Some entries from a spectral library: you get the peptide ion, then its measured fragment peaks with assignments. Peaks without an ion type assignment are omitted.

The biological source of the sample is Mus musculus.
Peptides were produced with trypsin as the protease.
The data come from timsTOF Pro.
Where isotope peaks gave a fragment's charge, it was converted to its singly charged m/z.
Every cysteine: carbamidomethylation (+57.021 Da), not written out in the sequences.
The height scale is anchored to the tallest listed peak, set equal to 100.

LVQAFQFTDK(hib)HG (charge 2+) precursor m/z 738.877
313.219 1 a3
412.258 4 b4
427.223 1 y3
531.329 2 a5
533.255 1 y8++
559.321 2 b5
623.796 2 y10-H2O++
643.298 4 y5
687.378 3 b6
790.374 7 y6
901.410 2 y7-NH3
918.431 5 y7
1050.522 2 b9
1065.491 8 y8
1136.532 6 y9
1247.564 1 y10-NH3
1264.590 9 y10
1476.739 100 precursor
Match probability: 90%

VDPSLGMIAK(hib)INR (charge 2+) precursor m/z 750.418
280.167 1 internal PSL-H2O
289.162 2 y2
298.175 2 internal PSL
381.181 2 b4-H2O
399.187 3 b4
402.244 4 y3
484.277 3 a5
486.241 1 internal PSLGM
494.259 3 b5-H2O
512.274 7 b5
541.300 1 a6
569.296 3 b6
616.380 7 y4
687.415 19 y5
700.331 5 b7
741.422 1 precursor-H2O++
800.499 14 y6
813.418 7 b8
884.457 2 b9
931.537 11 y7
988.565 33 y8
1101.651 9 y9
1188.692 2 y10
1267.715 2 y11-H2O
1268.724 2 y11-NH3
1285.731 100 y11
1382.744 1 y12-H2O
1400.752 8 y12
1499.824 42 precursor
Match probability: 90%

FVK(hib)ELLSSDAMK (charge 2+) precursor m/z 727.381
219.152 6 a2
461.275 38 b3
551.247 10 y5
590.314 13 b4
638.281 34 y6
653.849 19 y11++
703.405 23 b5
751.363 41 y7
816.481 13 b6
864.444 36 y8
993.487 68 y9
1189.618 7 y10-H2O
1207.622 100 y10
Match probability: 90%